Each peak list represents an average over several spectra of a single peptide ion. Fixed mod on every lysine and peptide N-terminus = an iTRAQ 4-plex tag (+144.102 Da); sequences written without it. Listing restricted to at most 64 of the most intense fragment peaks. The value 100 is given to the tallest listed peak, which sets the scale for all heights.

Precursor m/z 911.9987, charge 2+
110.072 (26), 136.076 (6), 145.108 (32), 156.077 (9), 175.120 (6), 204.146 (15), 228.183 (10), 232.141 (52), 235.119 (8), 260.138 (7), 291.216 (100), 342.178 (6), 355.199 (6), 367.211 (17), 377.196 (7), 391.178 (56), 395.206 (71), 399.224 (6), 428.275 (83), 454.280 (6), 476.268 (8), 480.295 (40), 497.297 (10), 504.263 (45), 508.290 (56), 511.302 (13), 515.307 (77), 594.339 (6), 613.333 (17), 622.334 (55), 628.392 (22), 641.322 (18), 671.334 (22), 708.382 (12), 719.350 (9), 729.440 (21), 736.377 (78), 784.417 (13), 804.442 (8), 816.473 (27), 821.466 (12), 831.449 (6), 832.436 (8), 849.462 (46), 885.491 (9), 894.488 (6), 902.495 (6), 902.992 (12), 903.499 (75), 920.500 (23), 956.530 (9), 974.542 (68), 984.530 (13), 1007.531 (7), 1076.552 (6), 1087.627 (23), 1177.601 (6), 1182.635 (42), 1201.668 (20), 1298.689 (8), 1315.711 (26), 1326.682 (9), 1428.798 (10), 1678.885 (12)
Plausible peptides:
#1 SYLNNLASSTLSHK, 99%
Calculated monoisotopic mass: 1821.9828 Da | Intensity explained: 78%
Peak labels: 110.072 is imm(H); 136.076 is imm(Y); 145.108 is whole tag; 204.146 is a1; 232.141 is b1; 291.216 is y1; 342.178 is internal-LNN; 367.211 is a2; 377.196 is b2-H2O; 395.206 is b2; 428.275 is y2; 480.295 is a3; 497.297 is y3-H2O; 508.290 is b3; 515.307 is y3; 594.339 is a4; 622.334 is b4; 628.392 is y4; 708.382 is a5; 719.350 is b5-NH3; 729.440 is y5; 736.377 is b5; 816.473 is y6; 821.466 is a6; 831.449 is b6-H2O; 832.436 is b6-NH3; 849.462 is b6; 885.491 is y7-H2O; 902.495 is b7-H2O; 902.992 is precursor-H2O++; 903.499 is y7; 920.500 is b7; 956.530 is y8-H2O; 974.542 is y8; 1007.531 is b8; 1076.552 is b9-H2O; 1087.627 is y9; 1177.601 is b10-H2O; 1201.668 is y10; 1298.689 is y11-NH3; 1315.711 is y11; 1428.798 is y12

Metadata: The origin of the sample is Plasmodium falciparum. How were the ions fragmented? By HCD.